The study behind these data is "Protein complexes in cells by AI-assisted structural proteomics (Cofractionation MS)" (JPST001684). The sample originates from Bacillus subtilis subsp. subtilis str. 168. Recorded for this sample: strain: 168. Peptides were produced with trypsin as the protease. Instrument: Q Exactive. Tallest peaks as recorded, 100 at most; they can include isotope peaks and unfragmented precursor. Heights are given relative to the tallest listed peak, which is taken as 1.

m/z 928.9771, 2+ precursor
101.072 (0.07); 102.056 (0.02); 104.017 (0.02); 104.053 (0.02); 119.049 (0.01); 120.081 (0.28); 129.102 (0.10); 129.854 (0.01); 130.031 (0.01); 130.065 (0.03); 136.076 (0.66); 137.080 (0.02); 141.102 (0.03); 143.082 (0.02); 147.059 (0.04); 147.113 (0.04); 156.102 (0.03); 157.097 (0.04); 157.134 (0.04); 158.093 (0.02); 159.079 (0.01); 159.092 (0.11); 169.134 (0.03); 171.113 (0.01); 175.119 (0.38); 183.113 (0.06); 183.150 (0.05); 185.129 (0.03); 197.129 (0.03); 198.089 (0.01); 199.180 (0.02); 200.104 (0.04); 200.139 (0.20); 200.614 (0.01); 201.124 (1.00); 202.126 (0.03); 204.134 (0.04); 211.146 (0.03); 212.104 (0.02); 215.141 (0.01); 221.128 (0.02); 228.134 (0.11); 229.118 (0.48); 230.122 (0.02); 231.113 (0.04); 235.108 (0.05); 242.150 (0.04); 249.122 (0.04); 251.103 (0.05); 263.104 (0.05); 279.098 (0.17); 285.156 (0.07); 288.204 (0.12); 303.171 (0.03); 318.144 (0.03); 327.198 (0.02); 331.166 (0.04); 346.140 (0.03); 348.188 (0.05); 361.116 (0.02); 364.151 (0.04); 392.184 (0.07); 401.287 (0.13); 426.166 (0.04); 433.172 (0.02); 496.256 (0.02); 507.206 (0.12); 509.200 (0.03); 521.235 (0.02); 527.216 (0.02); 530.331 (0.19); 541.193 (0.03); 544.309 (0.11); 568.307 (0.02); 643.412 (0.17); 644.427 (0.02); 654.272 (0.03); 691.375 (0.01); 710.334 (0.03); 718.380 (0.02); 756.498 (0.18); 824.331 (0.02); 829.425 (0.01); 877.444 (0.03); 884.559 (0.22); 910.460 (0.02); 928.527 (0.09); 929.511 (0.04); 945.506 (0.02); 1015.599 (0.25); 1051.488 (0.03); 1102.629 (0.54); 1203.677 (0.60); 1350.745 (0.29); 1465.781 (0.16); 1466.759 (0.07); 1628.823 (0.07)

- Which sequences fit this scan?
  DIYDFTSMQILELIR
How sure: very strong, 99%
Runners-up: n/a

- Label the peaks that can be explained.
  201.124  a2
136.076  immonium Y
1203.677  y10
1102.629  y9
229.118  b2
175.119  y1
1350.745  y11
120.081  immonium F
1015.599  y8
884.559  y7
530.331  y4
756.498  y6
279.098  int(YD)
643.412  y5
1465.781  y12
401.287  y3
507.206  b4
288.204  y2
1628.823  y13
392.184  b3
101.072  immonium Q
251.103  int(YD-CO)
263.104  int(DF)
235.108  int(DF-CO)
426.166  int(YDF)
242.150  int(QI)
364.151  int(DFT)
231.113  int(FT-H2O)
249.122  int(FT)
202.126  a2 iso1
346.140  int(DFT-H2O)
654.272  b5
137.080  immonium Y iso1
158.093  y1-NH3
102.056  immonium E
230.122  b2 iso1
527.216  int(YDFT)
104.053  immonium M
221.128  int(FT-CO)